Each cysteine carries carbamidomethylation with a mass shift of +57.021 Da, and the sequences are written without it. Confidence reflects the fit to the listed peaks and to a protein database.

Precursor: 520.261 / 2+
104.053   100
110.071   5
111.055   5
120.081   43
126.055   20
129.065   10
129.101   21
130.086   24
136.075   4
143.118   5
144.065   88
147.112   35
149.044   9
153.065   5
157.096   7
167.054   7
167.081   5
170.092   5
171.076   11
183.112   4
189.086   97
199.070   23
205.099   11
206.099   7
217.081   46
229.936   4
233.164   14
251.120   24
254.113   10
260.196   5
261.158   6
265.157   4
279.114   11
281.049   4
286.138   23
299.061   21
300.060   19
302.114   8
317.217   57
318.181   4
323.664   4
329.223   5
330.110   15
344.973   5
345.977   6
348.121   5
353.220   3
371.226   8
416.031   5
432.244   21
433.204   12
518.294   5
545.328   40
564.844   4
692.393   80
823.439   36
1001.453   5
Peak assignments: y_1+ (147.112), y_2+ (260.196), y_3+ (317.217), y_4+ (432.244), y_5+ (545.328), y_6+ (692.393), y_7+ (823.439), b_2+ (217.081), b_3+ (348.121), y_1-H2O+ (129.101), y_1-NH3+ (130.086), b_2-H2O+ (199.070), b_3-H2O+ (330.110), a_2+ (189.086), int(FL-CO) (233.164), int(MF-CO) (251.120), int(FL) (261.158), int(MF) (279.114), int(LDG) (286.138), int(FLDG) (433.204), immonium M (104.053), immonium F (120.081)
Proposed peptide: DTMFLDGLK
Match confidence: almost certain, 99%
Modifications: none
Molecular formula: C46H74N10O15S
Measured neutral mass: 1038.507 Da

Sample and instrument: Enzyme: trypsin. The mass spectrometer used was Q Exactive, with HCD as the fragmentation method.